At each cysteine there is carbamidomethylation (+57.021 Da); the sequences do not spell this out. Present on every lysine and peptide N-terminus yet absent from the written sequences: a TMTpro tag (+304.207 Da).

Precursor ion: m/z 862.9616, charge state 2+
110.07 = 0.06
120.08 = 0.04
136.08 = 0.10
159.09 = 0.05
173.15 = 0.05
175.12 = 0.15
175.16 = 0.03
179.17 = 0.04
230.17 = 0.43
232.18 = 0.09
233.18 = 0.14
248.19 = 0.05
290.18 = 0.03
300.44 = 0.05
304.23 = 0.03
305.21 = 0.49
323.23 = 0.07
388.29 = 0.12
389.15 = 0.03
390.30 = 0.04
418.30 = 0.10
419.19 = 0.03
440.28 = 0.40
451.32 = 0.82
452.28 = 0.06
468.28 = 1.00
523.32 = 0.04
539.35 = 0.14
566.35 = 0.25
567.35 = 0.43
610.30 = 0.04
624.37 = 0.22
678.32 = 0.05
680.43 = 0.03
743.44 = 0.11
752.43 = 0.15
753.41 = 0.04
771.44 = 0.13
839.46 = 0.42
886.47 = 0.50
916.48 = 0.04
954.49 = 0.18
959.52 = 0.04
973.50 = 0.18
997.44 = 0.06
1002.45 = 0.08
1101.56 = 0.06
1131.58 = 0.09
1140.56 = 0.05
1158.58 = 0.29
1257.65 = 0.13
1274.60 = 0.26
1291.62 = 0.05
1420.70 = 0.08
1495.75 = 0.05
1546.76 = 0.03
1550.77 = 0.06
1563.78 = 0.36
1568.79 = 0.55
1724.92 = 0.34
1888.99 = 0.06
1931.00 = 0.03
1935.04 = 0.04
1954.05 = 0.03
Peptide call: YVGFDSWDK (near certain, 99%)
Theoretical neutral mass: 1723.9067 Da
Error: +1.1 ppm
Share of listed intensity explained: 67%
From protein: Ubiquitin carboxyl-terminal hydrolase 15 (USP15, Q9Y4E8)
Measured neutral mass: 1723.909 Da
Residues whose order the peaks leave open: none
Fragment annotation:
m/z 451.32: y1
m/z 566.35: y2
m/z 752.43: y3
m/z 839.46: y4
m/z 954.49: y5
m/z 1101.56: y6
m/z 1158.58: y7
m/z 1257.65: y8
m/z 468.28: b1
m/z 567.35: b2
m/z 624.37: b3
m/z 771.44: b4
m/z 886.47: b5
m/z 973.50: b6
m/z 1274.60: b8
m/z 1140.56: y7-H2O
m/z 440.28: a1
m/z 539.35: a2
m/z 743.44: a4
m/z 1724.92: p
m/z 389.15: internal-DSW
m/z 419.19: internal-VGFD
m/z 120.08: imm(F)
m/z 136.08: imm(Y)
m/z 159.09: imm(W)
m/z 305.21: intact tag

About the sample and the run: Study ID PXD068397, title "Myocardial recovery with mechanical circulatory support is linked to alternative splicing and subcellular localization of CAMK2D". The sample was sourced from Homo sapiens. Heart tissue reduced/alkylated (TCEP, chloroacetamide), SP3 Lys-C/trypsin digestion, TiO2 then Fe-NTA phosphopeptide enrichment, TMTpro labelling, high-pH reversed-phase fractionation into 12 fractions, nanoLC C18 on Q Exactive HF-X, DDA top15 HCD. Proteins were cut into peptides with trypsin. The measurements were made on Q Exactive HF-X. Processing: isotope clusters collapsed and converted to charge 1; other peaks left as measured.